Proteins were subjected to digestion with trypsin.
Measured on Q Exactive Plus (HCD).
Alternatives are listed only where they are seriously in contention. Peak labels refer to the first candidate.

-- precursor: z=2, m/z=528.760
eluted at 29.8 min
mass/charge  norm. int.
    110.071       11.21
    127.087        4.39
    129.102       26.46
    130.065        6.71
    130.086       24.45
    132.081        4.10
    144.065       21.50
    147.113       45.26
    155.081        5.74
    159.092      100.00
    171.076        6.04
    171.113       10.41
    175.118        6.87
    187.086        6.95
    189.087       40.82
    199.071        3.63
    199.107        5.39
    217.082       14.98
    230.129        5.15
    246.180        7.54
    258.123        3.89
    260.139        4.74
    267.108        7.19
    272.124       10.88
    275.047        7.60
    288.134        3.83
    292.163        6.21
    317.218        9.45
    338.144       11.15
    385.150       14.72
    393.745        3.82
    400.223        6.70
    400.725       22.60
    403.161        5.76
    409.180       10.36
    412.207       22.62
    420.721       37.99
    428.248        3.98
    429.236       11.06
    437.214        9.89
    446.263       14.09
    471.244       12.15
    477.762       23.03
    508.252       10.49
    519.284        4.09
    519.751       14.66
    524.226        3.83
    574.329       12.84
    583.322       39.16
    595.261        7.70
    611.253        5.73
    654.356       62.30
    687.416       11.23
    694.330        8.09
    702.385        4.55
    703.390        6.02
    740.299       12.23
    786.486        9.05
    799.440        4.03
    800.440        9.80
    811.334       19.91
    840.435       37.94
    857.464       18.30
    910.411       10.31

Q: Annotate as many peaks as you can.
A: 147.113 y1+ +K, 246.180 y2+ +V, 317.218 y3+ +A, 446.263 y4+ +E, 583.322 y5+ +H, 292.163 y5++, 654.356 y6+ +A, 840.435 y7+ +W, 420.721 y7++, 471.244 y8++ +T, 217.082 b2+ +DT, 403.161 b3+ +W, 611.253 b5+ +AH, 740.299 b6+ +E, 811.334 b7+ +A, 910.411 b8+ +V, 129.102 y1-H2O+, 130.086 y1-NH3+, 428.248 y4-H2O+, 429.236 y4-NH3+, 412.207 y7-NH3++, 199.071 b2-H2O+, 385.150 b3-H2O+, 189.087 a2+, 519.751 prec-H2O++, 171.113 internal AV, 230.129 internal WA-CO, 258.123 internal WA, 260.139 internal TW-CO, 267.108 internal HE, 288.134 internal TW, 338.144 internal AHE, 409.180 internal AHEA, 437.214 internal HEAV, 524.226 internal WAHE, 110.071 H immonium, 159.092 W immonium

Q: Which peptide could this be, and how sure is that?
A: DTWAHEAVK (firm, 99%)
Another precursor seems to contribute: DGVVLAAEKR (2+), giving 175.118 y1+, 272.124 b3+, 574.329 y5+, 687.416 y6+, 786.486 y7+